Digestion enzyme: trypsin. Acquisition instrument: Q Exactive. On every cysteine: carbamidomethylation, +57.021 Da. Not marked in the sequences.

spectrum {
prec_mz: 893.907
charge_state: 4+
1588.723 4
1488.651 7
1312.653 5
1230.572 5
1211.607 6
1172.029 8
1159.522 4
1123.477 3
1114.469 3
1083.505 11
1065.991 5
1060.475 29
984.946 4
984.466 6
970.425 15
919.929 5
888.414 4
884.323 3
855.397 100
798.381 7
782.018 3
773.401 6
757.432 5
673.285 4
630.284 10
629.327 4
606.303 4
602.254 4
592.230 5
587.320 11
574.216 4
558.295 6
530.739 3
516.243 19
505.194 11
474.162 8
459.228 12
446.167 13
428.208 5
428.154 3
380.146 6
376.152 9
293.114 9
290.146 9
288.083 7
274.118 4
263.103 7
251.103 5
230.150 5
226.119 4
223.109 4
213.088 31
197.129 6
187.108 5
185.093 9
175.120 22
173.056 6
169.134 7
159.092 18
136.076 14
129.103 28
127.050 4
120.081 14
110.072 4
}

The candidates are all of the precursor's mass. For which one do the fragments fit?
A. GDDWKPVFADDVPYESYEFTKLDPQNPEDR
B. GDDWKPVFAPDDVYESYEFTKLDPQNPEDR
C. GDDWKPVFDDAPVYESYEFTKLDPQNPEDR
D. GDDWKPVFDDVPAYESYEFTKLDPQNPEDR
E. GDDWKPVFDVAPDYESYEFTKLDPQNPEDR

E fits best. b and y ion matches: 19 for A, 19 for B, 21 for C, 21 for D and 23 for E.

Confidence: secure, 99%
Matched peaks: imm. F 120.081 | imm. Y 136.076 | imm. W 159.092 | internal PV-CO 169.134 | b2+ 173.056 | y1+ 175.120 | internal PD-CO 185.093 | internal PV 197.129 | internal PD 213.088 | internal SY-CO 223.109 | internal PQ 226.119 | internal TK 230.150 | internal SY 251.103 | internal FD 263.103 | b3+ 288.083 | y2+ 290.146 | b5-NH3++ 293.114 | internal PDY 376.152 | internal YES 380.146 | y7++ 428.208 | a4+ 446.167 | internal PVFD 459.228 | b4+ 474.162 | internal PDYE 505.194 | y4+ 516.243 | b9++ 530.739 | internal PVFDV 558.295 | internal PDYES 592.230 | b5+ 602.254 | y10++ 606.303 | internal PVFDVA 629.327 | y5+ 630.284 | b7+ 798.381 | y7+ 855.397 | y15++ 919.929 | y8+ 970.425 | y16++ 984.466 | b9+ 1060.475 | y17++ 1065.991 | y9+ 1083.505 | y19++ 1172.029 | y10+ 1211.607 | b11+ 1230.572 | y11+ 1312.653 | b14-NH3+ 1588.723